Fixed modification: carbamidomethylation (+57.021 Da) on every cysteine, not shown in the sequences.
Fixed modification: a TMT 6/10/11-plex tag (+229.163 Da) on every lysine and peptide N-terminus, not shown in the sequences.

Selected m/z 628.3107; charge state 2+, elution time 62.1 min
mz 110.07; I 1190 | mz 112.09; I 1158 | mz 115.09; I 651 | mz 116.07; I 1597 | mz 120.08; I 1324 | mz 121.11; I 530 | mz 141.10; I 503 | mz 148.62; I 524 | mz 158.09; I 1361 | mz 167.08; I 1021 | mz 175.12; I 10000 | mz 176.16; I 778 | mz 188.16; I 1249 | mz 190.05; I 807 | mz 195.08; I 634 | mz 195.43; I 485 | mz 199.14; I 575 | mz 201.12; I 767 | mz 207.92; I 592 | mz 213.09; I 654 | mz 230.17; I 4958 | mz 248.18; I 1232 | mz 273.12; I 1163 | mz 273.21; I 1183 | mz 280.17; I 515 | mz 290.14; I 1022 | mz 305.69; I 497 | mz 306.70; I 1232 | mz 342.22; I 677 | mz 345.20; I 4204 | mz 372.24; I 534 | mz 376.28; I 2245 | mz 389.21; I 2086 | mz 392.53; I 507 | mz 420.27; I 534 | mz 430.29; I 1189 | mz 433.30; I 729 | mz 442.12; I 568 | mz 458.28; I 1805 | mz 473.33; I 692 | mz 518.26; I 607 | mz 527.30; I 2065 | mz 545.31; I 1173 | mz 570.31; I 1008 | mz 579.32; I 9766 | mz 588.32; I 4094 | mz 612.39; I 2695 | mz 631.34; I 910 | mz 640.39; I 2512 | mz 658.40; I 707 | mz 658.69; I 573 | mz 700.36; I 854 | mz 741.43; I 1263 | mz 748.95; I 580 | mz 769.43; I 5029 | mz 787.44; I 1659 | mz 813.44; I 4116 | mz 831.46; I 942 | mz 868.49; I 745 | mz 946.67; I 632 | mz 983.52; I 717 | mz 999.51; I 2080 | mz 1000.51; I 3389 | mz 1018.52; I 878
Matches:
1. DLS(+79.97)LEVDR (prob. 99%)
Modified residues: phosphorylation on S3
Calculated mass: 1254.6060 Da
Error: +0.7 ppm
Explained intensity: 55%
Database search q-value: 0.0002
Species: Homo sapiens
Neutral mass: 1254.607 Da
Ions assigned:
mz 110.07; I 1190; ion unassigned | mz 112.09; I 1158; ion imm R-NH3 | mz 115.09; I 651; ion unassigned | mz 116.07; I 1597; ion unassigned | mz 120.08; I 1324; ion unassigned | mz 121.11; I 530; ion unassigned | mz 141.10; I 503; ion unassigned | mz 148.62; I 524; ion unassigned | mz 158.09; I 1361; ion y1-NH3 | mz 167.08; I 1021; ion unassigned | mz 175.12; I 10000; ion y1 | mz 176.16; I 778; ion unassigned | mz 188.16; I 1249; ion unassigned | mz 190.05; I 807; ion unassigned | mz 195.08; I 634; ion unassigned | mz 195.43; I 485; ion unassigned | mz 199.14; I 575; ion unassigned | mz 201.12; I 767; ion unassigned | mz 207.92; I 592; ion unassigned | mz 213.09; I 654; ion unassigned | mz 230.17; I 4958; ion tag ion | mz 248.18; I 1232; ion unassigned | mz 273.12; I 1163; ion y2-NH3 | mz 273.21; I 1183; ion unassigned | mz 280.17; I 515; ion unassigned | mz 290.14; I 1022; ion y2 | mz 305.69; I 497; ion unassigned | mz 306.70; I 1232; ion unassigned | mz 342.22; I 677; ion unassigned | mz 345.20; I 4204; ion b1 | mz 372.24; I 534; ion unassigned | mz 376.28; I 2245; ion unassigned | mz 389.21; I 2086; ion y3 | mz 392.53; I 507; ion unassigned | mz 420.27; I 534; ion unassigned | mz 430.29; I 1189; ion a2 | mz 433.30; I 729; ion unassigned | mz 442.12; I 568; ion unassigned | mz 458.28; I 1805; ion b2 | mz 473.33; I 692; ion unassigned | mz 518.26; I 607; ion y4 | mz 527.30; I 2065; ion b3-H3PO4 | mz 545.31; I 1173; ion unassigned | mz 570.31; I 1008; ion unassigned | mz 579.32; I 9766; ion prec-H3PO4++ | mz 588.32; I 4094; ion unassigned | mz 612.39; I 2695; ion unassigned | mz 631.34; I 910; ion y5 | mz 640.39; I 2512; ion b4-H3PO4 | mz 658.40; I 707; ion unassigned | mz 658.69; I 573; ion unassigned | mz 700.36; I 854; ion y6-H3PO4 | mz 741.43; I 1263; ion unassigned | mz 748.95; I 580; ion unassigned | mz 769.43; I 5029; ion b5-H3PO4 | mz 787.44; I 1659; ion unassigned | mz 813.44; I 4116; ion y7-H3PO4 | mz 831.46; I 942; ion unassigned | mz 868.49; I 745; ion b6-H3PO4 | mz 946.67; I 632; ion unassigned | mz 983.52; I 717; ion b7-H3PO4 | mz 999.51; I 2080; ion unassigned | mz 1000.51; I 3389; ion unassigned | mz 1018.52; I 878; ion unassigned

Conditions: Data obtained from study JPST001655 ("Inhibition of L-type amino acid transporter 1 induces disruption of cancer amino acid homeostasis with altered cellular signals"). Sample organism: Homo sapiens. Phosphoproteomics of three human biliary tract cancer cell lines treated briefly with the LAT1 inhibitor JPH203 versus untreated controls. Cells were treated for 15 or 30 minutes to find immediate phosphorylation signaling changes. Experimental condition: material: biliary tract cancer cells; strain: KKU-100; time: 30 min; extract: Fe(III)-IMAC phosphopeptide enrichment. The digest was prepared with trypsin. MS/MS acquired on Q Exactive.